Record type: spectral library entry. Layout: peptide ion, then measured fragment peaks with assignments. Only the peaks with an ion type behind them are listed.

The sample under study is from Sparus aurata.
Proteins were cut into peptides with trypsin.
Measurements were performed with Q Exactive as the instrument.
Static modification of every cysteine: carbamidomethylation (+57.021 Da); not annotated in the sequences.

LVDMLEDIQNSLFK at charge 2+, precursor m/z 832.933
[120.080,31] imm. F
[129.102,17] y1-H2O+
[130.086,11] y1-NH3+
[147.112,16] y1+
[185.164,100] a2+
[201.122,6] internal SL
[213.159,62] b2+
[215.138,5] internal LE-CO
[217.136,8] internal ML-CO
[219.079,15] internal DM-CO
[242.148,5] internal IQ
[243.133,9] internal LE
[245.131,6] internal ML
[247.073,25] internal DM
[294.180,19] y2+
[328.185,98] b3+
[346.141,10] internal VDM
[358.158,10] internal LED
[360.157,23] internal DML
[407.263,8] y3+
[431.230,10] a4+
[459.224,14] b4+
[489.199,8] internal DMLE
[494.295,15] y4+
[608.337,21] y5+
[718.383,5] y6-H2O+
[719.368,11] y6-NH3+
[736.395,22] y6+
[849.478,21] y7+
[964.505,37] y8+
[1075.536,8] y9-H2O+
[1093.547,60] y9+
[1206.631,31] y10+
[1337.672,12] y11+
[1452.696,32] y12+
P(correct): 99%

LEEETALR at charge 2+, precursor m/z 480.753
[74.060,4] imm. T
[84.045,9] imm. E-H2O
[86.097,100] imm. L/I
[102.055,11] imm. E
[175.118,10] y1+
[215.138,16] a2+
[225.122,3] b2-H2O+
[243.133,8] b2+
[288.202,9] y2+
[460.286,5] y4+
[589.329,4] y5+
[718.370,11] y6+
[847.412,4] y7+
P(correct): 99%